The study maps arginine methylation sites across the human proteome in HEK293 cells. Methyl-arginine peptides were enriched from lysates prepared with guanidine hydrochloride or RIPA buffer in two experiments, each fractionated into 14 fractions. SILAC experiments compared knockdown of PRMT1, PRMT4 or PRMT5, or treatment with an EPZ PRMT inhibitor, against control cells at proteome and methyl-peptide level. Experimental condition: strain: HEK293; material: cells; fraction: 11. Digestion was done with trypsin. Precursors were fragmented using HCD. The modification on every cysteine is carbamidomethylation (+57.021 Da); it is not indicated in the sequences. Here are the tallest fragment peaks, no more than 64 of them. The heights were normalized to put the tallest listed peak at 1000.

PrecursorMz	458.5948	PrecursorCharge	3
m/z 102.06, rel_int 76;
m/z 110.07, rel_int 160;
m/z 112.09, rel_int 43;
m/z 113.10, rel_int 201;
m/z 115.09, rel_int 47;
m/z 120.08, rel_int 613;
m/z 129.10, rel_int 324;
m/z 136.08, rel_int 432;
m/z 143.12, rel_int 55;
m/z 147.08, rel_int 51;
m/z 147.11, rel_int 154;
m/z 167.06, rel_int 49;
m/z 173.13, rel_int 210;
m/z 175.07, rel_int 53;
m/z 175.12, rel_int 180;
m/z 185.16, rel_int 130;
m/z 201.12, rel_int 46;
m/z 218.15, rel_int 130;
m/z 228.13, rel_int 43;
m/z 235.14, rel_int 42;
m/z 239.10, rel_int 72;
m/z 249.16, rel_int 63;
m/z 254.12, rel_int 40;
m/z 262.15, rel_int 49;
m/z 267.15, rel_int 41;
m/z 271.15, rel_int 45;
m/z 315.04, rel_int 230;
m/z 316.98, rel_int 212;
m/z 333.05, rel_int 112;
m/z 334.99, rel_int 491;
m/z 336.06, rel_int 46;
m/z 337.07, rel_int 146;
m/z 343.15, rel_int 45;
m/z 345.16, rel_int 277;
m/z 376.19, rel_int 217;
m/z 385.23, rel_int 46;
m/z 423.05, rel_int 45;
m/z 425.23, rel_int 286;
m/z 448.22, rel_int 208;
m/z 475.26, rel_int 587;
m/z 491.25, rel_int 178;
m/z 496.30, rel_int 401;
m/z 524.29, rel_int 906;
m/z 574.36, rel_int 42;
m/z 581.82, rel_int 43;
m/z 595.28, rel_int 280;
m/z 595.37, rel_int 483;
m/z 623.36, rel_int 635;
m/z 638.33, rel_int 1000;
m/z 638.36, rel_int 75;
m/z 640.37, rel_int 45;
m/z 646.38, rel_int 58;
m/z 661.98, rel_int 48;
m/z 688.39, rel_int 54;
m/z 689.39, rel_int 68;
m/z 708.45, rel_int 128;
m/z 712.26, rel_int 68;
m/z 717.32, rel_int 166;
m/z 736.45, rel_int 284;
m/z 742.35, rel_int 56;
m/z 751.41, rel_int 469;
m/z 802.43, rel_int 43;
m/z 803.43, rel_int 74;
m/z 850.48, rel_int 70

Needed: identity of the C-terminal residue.
Residue: arginine (R).

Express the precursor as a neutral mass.
The neutral mass is 1372.763 Da, from (m/z − 1.00728) × 3.

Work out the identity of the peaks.
112.09 is R-17 immonium, 136.08 is Y immonium, 175.12 is y1, 254.12 is b2-17, 262.15 is y2, 271.15 is b2, 376.19 is y3, 425.23 is b4, 475.26 is y4, 496.30 is a5, 524.29 is b5, 595.37 is a6, 623.36 is b6, 638.33 is y5, 708.45 is a7, 736.45 is b7, 751.41 is y6, 850.48 is y7

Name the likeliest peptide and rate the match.
* RNPGVVIYVNSR, probability 0.99

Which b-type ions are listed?
b2, b4, b5, b6 and b7.

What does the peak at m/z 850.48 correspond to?
m/z 850.48 represents y7, namely the last 7 residues (VIYVNSR), charge 1+.

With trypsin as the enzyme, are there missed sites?
The enzyme failed to cut after R1, giving a count of 1.

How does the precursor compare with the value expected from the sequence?
Calculated m/z: 458.5931; error: +3.7 ppm.